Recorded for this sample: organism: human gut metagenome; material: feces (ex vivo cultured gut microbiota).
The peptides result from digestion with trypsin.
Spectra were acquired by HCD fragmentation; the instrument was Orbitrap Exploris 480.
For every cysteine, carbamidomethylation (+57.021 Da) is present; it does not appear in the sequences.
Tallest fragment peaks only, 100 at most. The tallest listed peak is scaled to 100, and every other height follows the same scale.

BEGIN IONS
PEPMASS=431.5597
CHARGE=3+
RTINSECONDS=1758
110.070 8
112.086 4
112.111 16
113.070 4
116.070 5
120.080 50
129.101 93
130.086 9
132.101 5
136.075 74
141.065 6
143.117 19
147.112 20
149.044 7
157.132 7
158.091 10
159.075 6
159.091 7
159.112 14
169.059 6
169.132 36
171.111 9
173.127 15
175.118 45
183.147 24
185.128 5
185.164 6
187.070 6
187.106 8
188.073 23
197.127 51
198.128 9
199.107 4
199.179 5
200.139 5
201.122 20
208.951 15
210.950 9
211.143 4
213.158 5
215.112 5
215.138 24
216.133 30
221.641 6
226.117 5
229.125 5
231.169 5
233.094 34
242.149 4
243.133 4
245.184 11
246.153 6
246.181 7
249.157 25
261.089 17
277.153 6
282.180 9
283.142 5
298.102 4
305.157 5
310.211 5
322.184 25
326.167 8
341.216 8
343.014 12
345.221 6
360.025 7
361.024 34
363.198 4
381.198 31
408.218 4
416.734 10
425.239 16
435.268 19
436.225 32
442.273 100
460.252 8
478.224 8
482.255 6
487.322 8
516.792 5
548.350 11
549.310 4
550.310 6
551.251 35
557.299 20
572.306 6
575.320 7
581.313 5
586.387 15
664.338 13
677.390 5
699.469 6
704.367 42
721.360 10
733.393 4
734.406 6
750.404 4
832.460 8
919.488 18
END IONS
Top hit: MEISKFDPVAR
Estimated confidence: 99%
Other contenders: none
Mods: none | Calculated mass: 1291.6595 Da | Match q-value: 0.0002 | Order not shown by the fragments: none
Labelled peaks: 112.09 -> immonium R-NH3, 120.08 -> immonium F, 158.09 -> y1-NH3, 175.12 -> y1, 221.64 -> y4 2+, 229.13 -> y2-NH3, 233.09 -> a2, 246.15 -> y2, 261.09 -> b2, 345.22 -> y3, 363.20 -> int(SKF), 408.22 -> y7-NH3 2+, 416.73 -> y7 2+, 442.27 -> y4, 460.25 -> y8 2+, 478.22 -> int(SKFD), 516.79 -> y9 2+, 557.30 -> y5, 572.31 -> y10-H2O 2+, 581.31 -> y10 2+, 704.37 -> y6, 832.46 -> y7, 919.49 -> y8